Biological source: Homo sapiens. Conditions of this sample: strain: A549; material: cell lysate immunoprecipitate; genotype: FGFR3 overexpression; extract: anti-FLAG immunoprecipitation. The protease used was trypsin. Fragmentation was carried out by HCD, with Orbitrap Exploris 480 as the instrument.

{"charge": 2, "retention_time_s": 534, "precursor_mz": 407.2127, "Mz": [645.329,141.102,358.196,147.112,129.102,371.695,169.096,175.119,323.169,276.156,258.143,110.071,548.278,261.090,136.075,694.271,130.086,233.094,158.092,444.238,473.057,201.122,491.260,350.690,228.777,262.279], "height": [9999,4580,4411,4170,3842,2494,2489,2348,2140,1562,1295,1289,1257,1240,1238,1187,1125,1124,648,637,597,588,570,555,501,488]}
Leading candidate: APPGGGTTR - 99%
Molecular formula: C33H56N12O12
Precursor error: -4.0 ppm
Explained intensity: 51%
Backbone bonds with an ion: 5 of 8
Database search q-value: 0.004
Taxon: Homo sapiens
Precursor neutral mass: 812.411 Da
Residues whose order the peaks leave open: G5-T8
Ions assigned: 141.102 a2 | 158.092 y1-NH3 | 169.096 b2 | 175.119 y1 | 323.169 b4 | 371.695 y8++ | 491.260 y5 | 548.278 y6 | 645.329 y7